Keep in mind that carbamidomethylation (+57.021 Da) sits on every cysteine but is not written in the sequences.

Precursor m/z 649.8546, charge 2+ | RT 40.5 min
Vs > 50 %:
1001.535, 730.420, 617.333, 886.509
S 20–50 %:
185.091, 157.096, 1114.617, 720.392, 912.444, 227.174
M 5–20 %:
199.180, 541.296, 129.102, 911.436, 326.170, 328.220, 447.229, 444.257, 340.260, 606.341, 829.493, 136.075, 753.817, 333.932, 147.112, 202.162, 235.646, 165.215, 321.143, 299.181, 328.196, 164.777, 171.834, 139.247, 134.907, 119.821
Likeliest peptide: SPIDGVIGLSNAR (near certain)
Molecular formula: C55H95N17O19
Precursor mass error: -3.4 ppm
From protein: Efflux transporter, RND family, MFP subunit (Fjoh_0906, A5FLI1)
Location: 181-193
Fragment ions:
- y10, 1001.535
- y7, 730.420
- y6, 617.333
- y9, 886.509
- b2, 185.091
- a2, 157.096
- y11, 1114.617
- int. PID, 326.170
- y4, 447.229
- y12^2+, 606.341
- y8, 829.493

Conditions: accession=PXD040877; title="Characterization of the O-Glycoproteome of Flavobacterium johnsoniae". The material is from Flavobacterium johnsoniae UW101. The sample: strain: UW101; extract: SDS-PAGE gel bands, trypsin digest. Proteins were proteolysed with trypsin. Acquisition was done on Orbitrap Fusion Lumos.